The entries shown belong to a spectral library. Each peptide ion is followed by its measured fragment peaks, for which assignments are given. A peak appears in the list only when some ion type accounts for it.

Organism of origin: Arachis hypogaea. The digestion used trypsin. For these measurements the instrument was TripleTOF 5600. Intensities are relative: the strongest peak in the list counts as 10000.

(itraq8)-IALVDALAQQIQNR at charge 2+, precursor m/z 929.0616
* 175.1204; 4996 = y1
* 305.2113; 3514 = tag ion
* 418.2932; 10000 = b1
* 489.3274; 4987 = b2
* 602.4175; 6820 = b3
* 786.4098; 3858 = y6
* 1041.5673; 3825 = y9
* 1156.5886; 6122 = y10
* 1255.6729; 5601 = y11
* 1368.7618; 8445 = y12
* 1439.8132; 6166 = y13
Estimated confidence: 0.99

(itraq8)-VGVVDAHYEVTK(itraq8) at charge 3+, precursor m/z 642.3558
* 110.0730; 10000 = immonium H
* 136.0773; 4836 = immonium Y
* 305.2137; 5728 = tag ion
* 404.2861; 4242 = b1
* 451.3123; 8466 = y1
* 552.3602; 3104 = y2
* 560.3762; 4507 = b3
* 774.4774; 7558 = b5
* 780.4803; 5370 = y4
* 943.5262; 5060 = y5
* 982.5746; 4000 = b7
Estimated confidence: 0.99